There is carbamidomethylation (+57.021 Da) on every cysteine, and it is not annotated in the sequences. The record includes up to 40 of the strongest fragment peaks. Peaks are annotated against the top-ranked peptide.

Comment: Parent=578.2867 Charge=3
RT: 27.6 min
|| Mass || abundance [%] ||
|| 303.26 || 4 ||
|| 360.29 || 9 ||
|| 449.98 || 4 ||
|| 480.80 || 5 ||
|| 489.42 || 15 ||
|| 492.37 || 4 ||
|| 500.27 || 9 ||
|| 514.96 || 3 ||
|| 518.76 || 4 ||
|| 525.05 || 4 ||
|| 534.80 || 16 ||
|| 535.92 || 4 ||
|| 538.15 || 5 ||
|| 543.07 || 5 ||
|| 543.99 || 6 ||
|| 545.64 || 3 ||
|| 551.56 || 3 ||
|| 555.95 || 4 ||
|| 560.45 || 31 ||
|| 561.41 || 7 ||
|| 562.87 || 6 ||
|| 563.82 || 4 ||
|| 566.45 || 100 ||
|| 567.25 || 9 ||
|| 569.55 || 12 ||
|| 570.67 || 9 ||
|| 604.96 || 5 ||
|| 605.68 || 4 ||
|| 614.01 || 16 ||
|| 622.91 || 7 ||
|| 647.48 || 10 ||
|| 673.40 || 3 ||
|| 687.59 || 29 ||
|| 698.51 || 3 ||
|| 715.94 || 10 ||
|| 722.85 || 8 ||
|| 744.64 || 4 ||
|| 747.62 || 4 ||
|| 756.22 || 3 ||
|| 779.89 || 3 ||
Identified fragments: y3 +GAR at 303.26, y4 +G at 360.29, y5 +E at 489.42, y6 +A at 560.45, y7 +S at 647.48, b11++ at 500.27, b12++ +S at 543.99, b14++ +SA at 622.91, b15++ +E at 687.59, b16++ +G at 715.94, b17++ +G at 744.64, b14-H2O++ at 614.01, y6 isotope at 561.41
Sequence: AAEGGEKIAATSSAEGGAR
Match confidence: near certain, 99%
Modifications: none
Monoisotopic mass: 1731.8388 Da
Intensity explained: 40%
Cleavages seen: 7 of 18
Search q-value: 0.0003
Protein match: Mitochondrial RNA binding protein 1 (Tb11.55.0009, Q386Y3)
Location: 176-194
Taxon: Trypanosoma brucei
Precursor neutral mass: 1731.838 Da

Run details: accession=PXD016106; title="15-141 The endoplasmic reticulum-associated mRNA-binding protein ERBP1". Taxon: Trypanosoma brucei. Experimental condition: material: bloodstream-form cells, affinity-purified protein complexes; extract: tandem affinity purification eluate. Protease used: trypsin. Data were collected with CID fragmentation on LTQ Orbitrap. Fragment tolerance: 0.5 m/z.